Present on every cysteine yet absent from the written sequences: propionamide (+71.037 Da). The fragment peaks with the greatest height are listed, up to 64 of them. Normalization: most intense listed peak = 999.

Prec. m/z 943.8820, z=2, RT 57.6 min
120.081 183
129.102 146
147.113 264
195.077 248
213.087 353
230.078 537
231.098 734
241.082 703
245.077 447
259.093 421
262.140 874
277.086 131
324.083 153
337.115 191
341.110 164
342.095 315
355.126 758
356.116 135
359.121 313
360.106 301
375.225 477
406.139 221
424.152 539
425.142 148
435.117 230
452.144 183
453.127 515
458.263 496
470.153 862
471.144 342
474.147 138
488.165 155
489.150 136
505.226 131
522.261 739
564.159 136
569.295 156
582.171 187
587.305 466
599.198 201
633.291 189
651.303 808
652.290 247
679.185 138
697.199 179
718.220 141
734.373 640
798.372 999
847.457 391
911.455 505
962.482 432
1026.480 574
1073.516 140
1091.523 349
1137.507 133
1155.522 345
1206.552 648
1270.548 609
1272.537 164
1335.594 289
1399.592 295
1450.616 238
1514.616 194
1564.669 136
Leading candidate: EENDEDEDLFEM(ox)IDK, very strong
PTMs: oxidation on M12; Molecular formula: C77H115N17O36S; Calculated mass: 1885.7411 Da; Precursor error: +4.4 ppm; Residues the ladder does not order: none
Labelled peaks:
- immonium F, 120.081
- y1-H2O, 129.102
- y1, 147.113
- internal-ND, 230.078
- a2, 231.098
- b2-H2O, 241.082
- internal-DE, 245.077
- b2, 259.093
- y2, 262.140
- internal-EM(ox), 277.086
- internal-END-H2O, 341.110
- internal-DED-H2O, 342.095
- b3-H2O, 355.126
- internal-END, 359.121
- internal-DED, 360.106
- y3, 375.225
- internal-FEM(ox), 424.152
- y4-CH4SO, 458.263
- b4-H2O, 470.153
- internal-NDED, 474.147
- b4, 488.165
- internal-DEDE, 489.150
- internal-EDLF, 505.226
- y4, 522.261
- y5-CH4SO, 587.305
- b5-H2O, 599.198
- y5-H2O, 633.291
- y5, 651.303
- y6-CH4SO, 734.373
- y6, 798.372
- y7-CH4SO, 847.457
- y7, 911.455
- y8-CH4SO, 962.482
- y8, 1026.480
- y9-CH4SO, 1091.523
- y9-H2O, 1137.507
- y9, 1155.522
- y10-CH4SO, 1206.552
- y10, 1270.548
- y11-CH4SO, 1335.594
- y11, 1399.592
- y12-CH4SO, 1450.616
- y12, 1514.616
- y13-CH4SO, 1564.669

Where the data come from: Proteins were digested with trypsin. MS/MS acquired on Orbitrap Fusion Lumos.